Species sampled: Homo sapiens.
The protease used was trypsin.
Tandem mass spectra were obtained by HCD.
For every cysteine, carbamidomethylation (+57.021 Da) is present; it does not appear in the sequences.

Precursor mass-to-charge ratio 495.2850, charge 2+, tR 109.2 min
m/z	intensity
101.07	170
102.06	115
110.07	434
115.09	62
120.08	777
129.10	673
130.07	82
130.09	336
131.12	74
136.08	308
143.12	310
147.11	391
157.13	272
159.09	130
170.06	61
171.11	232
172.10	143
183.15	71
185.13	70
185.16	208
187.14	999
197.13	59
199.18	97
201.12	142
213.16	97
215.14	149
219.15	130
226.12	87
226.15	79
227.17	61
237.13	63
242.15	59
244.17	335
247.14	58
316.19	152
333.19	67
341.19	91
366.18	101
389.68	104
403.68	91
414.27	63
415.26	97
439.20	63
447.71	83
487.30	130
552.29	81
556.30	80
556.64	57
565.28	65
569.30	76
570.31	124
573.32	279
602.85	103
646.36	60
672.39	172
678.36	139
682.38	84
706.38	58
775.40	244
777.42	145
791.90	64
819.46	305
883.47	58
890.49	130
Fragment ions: 147.11 (y_1+) | 244.17 (y_2+) | 573.32 (y_5+) | 672.39 (y_6+) | 819.46 (y_7+) | 171.11 (b_2+) | 129.10 (y_1-H2O+) | 130.09 (y_1-NH3+) | 226.15 (y_2-H2O+) | 556.30 (y_5-NH3+) | 143.12 (a_2+) | 102.06 (immonium E) | 120.08 (immonium F)
Proposed sequence: VAFVSELPK (near certain, 99%)
Modified residues: none; Formula: C47H76N10O13; Monoisotopic mass: 988.5593 Da; Mass error: -3.9 ppm; Intensity explained: 38%; Cleavages seen: 5 of 8; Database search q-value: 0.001; Observed mass: 988.555 Da